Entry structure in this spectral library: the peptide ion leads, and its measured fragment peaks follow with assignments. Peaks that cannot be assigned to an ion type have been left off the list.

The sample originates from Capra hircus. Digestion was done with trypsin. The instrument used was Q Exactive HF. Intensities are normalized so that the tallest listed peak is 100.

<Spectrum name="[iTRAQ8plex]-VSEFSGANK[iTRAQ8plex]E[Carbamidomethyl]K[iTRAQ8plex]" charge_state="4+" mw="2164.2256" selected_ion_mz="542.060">
<mass>102.055 404.277 451.316 473.298 491.313 535.340 592.360 602.339 620.352 637.379 656.389 699.910 767.423</mass>
<relInt>42 85 34 37 39 19 42 25 100 53 26 31 23</relInt>
<annotation>"Imm-E" "b1" "y1" "b2-H2O" "b2" "y3^2" "y4^2" "b3-H2O" "b3" "y2" "y6^2" "y7^2" "b4"</annotation>
</Spectrum>
Certainty: strong

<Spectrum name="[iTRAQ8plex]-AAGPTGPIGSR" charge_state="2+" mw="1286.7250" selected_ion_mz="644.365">
<mass>112.087 158.093 175.119 305.210 376.244 447.282 504.303 512.285 529.308 569.307 586.329 759.427 784.428 824.431 841.449 912.491</mass>
<relInt>14 16 38 28 100 26 24 15 14 19 22 20 29 13 65 89</relInt>
<annotation>"Imm-R-NH3" "y1-NH3" "y1" "whole tag" "b1" "b2" "b3" "y5-NH3" "y5" "y6-NH3" "y6" "b6" "y8" "y9-NH3" "y9" "y10"</annotation>
</Spectrum>
Certainty: very strong

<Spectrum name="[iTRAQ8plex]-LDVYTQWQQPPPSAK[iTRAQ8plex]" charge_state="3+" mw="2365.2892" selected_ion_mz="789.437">
<mass>101.071 136.076 159.091 305.210 353.722 402.248 418.295 450.776 451.322 522.351 533.319 609.382 632.390 706.439 795.451 803.485 878.493 896.503 900.541 1006.557 1024.556</mass>
<relInt>29 33 89 18 23 89 34 28 32 15 100 24 67 53 45 52 34 18 52 18 40</relInt>
<annotation>"Imm-Q" "Imm-Y" "Imm-W" "whole tag" "y4^2" "y5^2" "b1" "y6^2" "y1" "y2" "b2" "y3" "b3" "y4" "b4" "y5" "b5-H2O" "b5" "y6" "b6-H2O" "b6"</annotation>
</Spectrum>
Certainty: very strong